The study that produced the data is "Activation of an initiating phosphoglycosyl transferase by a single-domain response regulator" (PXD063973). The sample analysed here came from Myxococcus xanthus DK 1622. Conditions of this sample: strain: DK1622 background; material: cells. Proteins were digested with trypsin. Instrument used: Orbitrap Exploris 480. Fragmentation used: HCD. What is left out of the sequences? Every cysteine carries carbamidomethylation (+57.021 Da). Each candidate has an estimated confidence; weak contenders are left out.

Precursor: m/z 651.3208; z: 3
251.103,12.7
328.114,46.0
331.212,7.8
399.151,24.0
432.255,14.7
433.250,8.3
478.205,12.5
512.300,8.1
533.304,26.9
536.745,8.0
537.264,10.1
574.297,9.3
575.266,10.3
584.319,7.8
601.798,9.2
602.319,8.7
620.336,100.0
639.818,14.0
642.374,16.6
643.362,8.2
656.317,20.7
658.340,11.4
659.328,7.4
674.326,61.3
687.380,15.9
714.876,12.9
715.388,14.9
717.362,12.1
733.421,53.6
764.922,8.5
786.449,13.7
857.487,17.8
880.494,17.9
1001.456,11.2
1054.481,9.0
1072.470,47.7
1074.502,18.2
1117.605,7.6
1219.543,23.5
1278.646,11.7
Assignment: HPQDPVPDDAFLSTTVGR (99%)
Formula: C85H130N24O29; Mass error: -1.5 ppm; Bond coverage: 9 of 17; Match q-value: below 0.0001; Source protein: Polyketide synthase type I (MXAN_3620, Q1D6B6); Position in protein: 835-852; Protein's organism: Myxococcus xanthus; Measured neutral mass: 1950.941 Da; Residues the ladder does not order: H1-D4, P7-A10, V16-R18
Peak identities:
- y6, 620.34
- b6, 674.33
- y7, 733.42
- b10, 1072.47
- internal PDD, 328.11
- y5, 533.30
- internal PDDA, 399.15
- b11, 1219.54
- b6-18, 656.32
- y8, 880.49
- y4, 432.26
- y12^2, 639.82
- b4, 478.21
- y12, 1278.65
- b5, 575.27
- internal PQDPV, 537.26
- y6-18, 602.32
- b10^2, 536.75
- y3, 331.21